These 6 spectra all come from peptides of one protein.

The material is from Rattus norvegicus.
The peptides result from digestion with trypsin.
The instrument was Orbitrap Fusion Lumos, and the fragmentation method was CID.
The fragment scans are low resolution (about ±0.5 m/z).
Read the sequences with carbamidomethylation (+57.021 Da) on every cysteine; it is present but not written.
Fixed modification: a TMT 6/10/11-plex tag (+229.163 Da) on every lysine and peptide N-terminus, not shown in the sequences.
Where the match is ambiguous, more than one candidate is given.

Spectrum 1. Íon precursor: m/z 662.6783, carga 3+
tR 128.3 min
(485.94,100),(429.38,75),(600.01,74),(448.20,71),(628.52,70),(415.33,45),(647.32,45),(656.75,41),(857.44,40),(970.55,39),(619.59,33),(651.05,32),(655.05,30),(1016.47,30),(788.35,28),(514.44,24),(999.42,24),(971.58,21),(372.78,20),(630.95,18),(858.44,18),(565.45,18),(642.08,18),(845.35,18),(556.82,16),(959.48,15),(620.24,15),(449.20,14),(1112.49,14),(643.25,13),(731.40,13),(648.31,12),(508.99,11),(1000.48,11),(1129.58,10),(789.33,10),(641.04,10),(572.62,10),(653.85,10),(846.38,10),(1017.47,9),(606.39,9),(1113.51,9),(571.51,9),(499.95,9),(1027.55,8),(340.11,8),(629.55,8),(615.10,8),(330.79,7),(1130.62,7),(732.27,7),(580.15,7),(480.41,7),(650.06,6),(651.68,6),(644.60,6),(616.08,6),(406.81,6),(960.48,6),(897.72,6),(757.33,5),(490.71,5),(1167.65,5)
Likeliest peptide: TMANPIIGNGGAPDTTAR
Chance of being right: 0.99
Peak labels: 330.79 y6++ | 372.78 b5++ | 429.38 b6++ | 448.20 y4+ | 449.20 y4+ isotope | 480.41 y10++ | 485.94 b7++ | 508.99 y11++ | 514.44 b8++ | 565.45 y12++ | 571.51 b9++ | 600.01 b10++ | 619.59 b11-H2O++ | 628.52 b11++ | 647.32 b4+ | 648.31 b4+ isotope | 655.05 b12-H2O++ | 656.75 precursor-H2O+++ | 731.40 y7+ | 732.27 y7+ isotope | 788.35 y8+ | 789.33 y8+ isotope | 845.35 y9+ | 846.38 y9+ isotope | 857.44 b6+ | 858.44 b6+ isotope | 959.48 y10+ | 960.48 y10+ isotope | 970.55 b7+ | 971.58 b7+ isotope | 999.42 y11-NH3+ | 1000.48 y11-NH3+ isotope | 1016.47 y11+ | 1017.47 y11+ isotope | 1027.55 b8+ | 1112.49 y12-NH3+ | 1113.51 y12-NH3+ isotope | 1129.58 y12+ | 1130.62 y12+ isotope

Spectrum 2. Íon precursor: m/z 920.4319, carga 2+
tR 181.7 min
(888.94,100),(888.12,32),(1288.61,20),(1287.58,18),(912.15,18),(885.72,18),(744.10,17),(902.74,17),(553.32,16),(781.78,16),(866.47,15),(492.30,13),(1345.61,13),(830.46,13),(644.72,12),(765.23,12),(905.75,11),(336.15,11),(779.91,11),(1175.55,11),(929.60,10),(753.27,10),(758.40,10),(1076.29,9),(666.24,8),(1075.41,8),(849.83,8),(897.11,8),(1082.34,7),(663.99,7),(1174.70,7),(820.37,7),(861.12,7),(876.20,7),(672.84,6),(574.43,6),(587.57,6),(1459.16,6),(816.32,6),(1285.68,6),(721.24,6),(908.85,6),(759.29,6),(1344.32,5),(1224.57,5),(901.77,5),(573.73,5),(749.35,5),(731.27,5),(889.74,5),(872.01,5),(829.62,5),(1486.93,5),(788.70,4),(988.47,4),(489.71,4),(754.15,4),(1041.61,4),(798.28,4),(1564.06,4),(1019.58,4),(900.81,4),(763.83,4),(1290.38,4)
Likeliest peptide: FDEHGIM(ox)VLGCGPY
Chance of being right: 0.99
Peak labels: 336.15 y3+ | 492.30 b2+ | 553.32 y5+ | 666.24 y6+ | 758.40 b4+ | 759.29 b4+ isotope | 765.23 y7+ | 1075.41 b7+ | 1082.34 y10+ | 1174.70 b8+ | 1287.58 b9+

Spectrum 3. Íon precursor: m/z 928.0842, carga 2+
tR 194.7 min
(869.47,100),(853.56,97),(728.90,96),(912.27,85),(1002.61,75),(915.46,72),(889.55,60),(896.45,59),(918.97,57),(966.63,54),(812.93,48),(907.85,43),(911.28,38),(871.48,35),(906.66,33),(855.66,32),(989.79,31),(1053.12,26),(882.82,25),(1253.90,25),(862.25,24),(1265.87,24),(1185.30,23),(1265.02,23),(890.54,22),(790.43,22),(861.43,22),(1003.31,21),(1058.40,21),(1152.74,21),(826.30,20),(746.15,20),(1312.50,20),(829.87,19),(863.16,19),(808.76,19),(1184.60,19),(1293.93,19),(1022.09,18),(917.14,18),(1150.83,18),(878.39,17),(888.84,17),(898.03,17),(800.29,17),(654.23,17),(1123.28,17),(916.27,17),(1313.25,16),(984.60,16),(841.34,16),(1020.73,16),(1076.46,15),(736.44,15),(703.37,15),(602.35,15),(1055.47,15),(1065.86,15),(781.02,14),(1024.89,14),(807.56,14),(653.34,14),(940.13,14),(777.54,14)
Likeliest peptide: GTTITSVLPKPALV
Chance of being right: 0.99
Peak labels: 602.35 b4+ | 703.37 b5+ | 790.43 b6+ | 853.56 y6+ | 871.48 b7-H2O+ | 889.55 b7+ | 890.54 b7+ isotope | 918.97 precursor-H2O++ | 966.63 y7+ | 984.60 b8-H2O+ | 1002.61 b8+ | 1065.86 y8+ | 1152.74 y9+ | 1253.90 y10+

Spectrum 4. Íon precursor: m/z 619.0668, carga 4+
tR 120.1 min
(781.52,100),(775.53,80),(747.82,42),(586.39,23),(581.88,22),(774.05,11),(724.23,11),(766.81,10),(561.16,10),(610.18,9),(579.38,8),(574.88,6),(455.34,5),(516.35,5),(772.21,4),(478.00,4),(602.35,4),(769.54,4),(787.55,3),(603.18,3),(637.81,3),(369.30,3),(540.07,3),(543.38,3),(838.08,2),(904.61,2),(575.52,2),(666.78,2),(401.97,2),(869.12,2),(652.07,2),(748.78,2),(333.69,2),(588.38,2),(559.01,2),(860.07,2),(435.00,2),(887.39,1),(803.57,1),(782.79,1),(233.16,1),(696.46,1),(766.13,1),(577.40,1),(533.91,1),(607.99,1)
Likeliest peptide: VISHAISEHVEDAGVHSGDATL
Chance of being right: 0.99
Peak labels: 369.30 b5++ | 586.39 y12++ | 602.35 b9++ | 724.23 b19+++ | 747.82 b20+++ | 774.05 b12++ | 775.53 b21-H2O+++ | 781.52 b21+++ | 838.08 b14++ | 904.61 y18++

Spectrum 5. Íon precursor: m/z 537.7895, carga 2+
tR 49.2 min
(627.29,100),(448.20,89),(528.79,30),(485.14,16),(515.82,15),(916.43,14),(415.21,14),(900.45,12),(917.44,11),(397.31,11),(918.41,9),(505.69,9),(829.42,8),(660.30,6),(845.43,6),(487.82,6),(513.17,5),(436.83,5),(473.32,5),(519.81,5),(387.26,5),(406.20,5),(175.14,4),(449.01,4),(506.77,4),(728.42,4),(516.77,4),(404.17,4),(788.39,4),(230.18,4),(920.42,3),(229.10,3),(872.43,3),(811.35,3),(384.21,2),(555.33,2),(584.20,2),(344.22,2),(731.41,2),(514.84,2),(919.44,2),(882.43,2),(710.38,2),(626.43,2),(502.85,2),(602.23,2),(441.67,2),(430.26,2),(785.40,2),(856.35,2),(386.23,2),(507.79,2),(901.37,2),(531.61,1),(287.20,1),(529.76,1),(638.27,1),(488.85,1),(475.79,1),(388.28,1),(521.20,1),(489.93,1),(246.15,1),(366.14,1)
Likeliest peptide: GGAPDTTAR
Chance of being right: 0.99
Peak labels: 175.14 y1+ | 229.10 y2-NH3+ | 246.15 y2+ | 344.22 b2+ | 387.26 a3+ | 397.31 b3-H2O+ | 415.21 b3+ | 448.20 y4+ | 449.01 y4+ isotope | 528.79 precursor-H2O++ | 627.29 b5+ | 660.30 y6+ | 728.42 b6+ | 731.41 y7+ | 788.39 y8+ | 811.35 b7-H2O+ | 829.42 b7+ | 872.43 a8+ | 900.45 b8+ | 901.37 b8+ isotope

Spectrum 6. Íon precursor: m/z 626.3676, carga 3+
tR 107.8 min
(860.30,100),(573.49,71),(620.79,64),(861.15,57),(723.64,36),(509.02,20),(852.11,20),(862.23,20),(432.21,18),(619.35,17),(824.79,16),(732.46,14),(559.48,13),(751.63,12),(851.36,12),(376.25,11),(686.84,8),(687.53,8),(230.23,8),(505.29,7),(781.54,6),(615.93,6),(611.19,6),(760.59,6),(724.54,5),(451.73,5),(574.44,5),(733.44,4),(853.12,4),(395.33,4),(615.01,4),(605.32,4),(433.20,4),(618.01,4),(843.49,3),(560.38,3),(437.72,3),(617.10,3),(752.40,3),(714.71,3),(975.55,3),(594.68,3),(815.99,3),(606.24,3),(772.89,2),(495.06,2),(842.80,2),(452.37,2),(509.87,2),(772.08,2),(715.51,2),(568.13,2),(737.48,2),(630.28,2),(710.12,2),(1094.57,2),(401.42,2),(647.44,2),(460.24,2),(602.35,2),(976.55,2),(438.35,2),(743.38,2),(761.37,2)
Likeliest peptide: SDKLNEINEK
Chance of being right: 0.99
Peak labels: 376.25 y1+ | 395.33 b3++ | 432.21 b2+ | 433.20 b2+ isotope | 451.73 b4++ | 505.29 y2+ | 509.02 b5++ | 573.49 b6++ | 619.35 y3+ | 686.84 b8++ | 723.64 y8++ | 732.46 y4+ | 733.44 y4+ isotope | 751.63 b9++ | 843.49 y5-H2O+ | 975.55 y6+ | 976.55 y6+ isotope

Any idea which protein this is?
Carbamoyl-phosphate synthase [ammonia], mitochondrial (Cps1, P07756).

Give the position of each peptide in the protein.
TMANPIIGNGGAPDTTAR (95-112), GGAPDTTAR (104-112), GTTITSVLPKPALV (403-416), SDKLNEINEK (551-560), FDEHGIMVLGCGPY (971-984), VISHAISEHVEDAGVHSGDATL (1187-1208).

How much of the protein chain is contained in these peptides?
Residue count: 78 covered of 1500 total (5%).